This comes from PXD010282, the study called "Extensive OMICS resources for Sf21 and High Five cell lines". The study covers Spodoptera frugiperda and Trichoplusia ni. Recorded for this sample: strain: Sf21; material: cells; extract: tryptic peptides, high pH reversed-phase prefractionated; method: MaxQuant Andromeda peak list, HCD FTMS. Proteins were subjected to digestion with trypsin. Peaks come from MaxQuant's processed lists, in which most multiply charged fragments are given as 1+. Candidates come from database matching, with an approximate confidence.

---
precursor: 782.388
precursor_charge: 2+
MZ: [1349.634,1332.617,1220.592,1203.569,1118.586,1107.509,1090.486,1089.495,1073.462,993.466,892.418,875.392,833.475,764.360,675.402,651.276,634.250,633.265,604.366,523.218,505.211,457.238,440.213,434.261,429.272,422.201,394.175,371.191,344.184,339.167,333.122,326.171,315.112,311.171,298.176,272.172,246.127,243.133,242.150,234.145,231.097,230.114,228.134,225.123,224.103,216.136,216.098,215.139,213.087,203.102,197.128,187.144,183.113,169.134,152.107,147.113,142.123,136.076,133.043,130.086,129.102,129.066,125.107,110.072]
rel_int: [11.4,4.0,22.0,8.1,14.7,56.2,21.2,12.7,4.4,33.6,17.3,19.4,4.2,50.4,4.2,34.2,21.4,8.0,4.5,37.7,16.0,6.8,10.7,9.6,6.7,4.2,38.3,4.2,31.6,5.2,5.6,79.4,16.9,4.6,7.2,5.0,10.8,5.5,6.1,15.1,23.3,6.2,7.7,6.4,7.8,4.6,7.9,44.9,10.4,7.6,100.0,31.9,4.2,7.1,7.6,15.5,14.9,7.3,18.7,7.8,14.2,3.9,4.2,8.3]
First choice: LTEINTQLQEC[Carbamidomethyl]SK
Estimated probability: 99%
Other possibilities: nothing close
Modified residues: carbamidomethylation on C11; Molecular formula: C64H110N18O25S; Intensity explained: 83%; Bond coverage: 11 of 12; Source protein: Calcium-binding and coiled-coil domain-containing protein 1-like (LOC118271270, A0A9R0ELK9); Protein positions: 39-51; Taxon: Spodoptera frugiperda; Measured neutral mass: 1562.761 Da; Order not shown by the fragments: L1-T2
Fragment assignments: y(1)-18 (129.102); y(1)-17 (130.086); imm(C(cam)) (133.043); y(1) (147.113); a(2) (187.144); b(2)-18 (197.128); internal TE-28 (203.102); internal TE-18 (213.087); b(2) (215.139); internal NT (216.098); y(2)-18 (216.136); internal EI-18 (225.123); internal IN (228.134); internal TQ (230.114); internal TE (231.097); y(2) (234.145); internal QL (242.150); internal EI (243.133); b(3)-18 (326.171); b(3) (344.184); internal LQE (371.191); y(3) (394.175); internal INTQ (457.238); y(4)-18 (505.211); y(4) (523.218); y(5)-18 (633.265); y(5)-17 (634.250); y(5) (651.276); y(6) (764.360); y(7)-17 (875.392); y(7) (892.418); y(8) (993.466); y(9)-18 (1089.495); y(9)-17 (1090.486); y(9) (1107.509); y(10)-17 (1203.569); y(10) (1220.592); y(11)-17 (1332.617); y(11) (1349.634)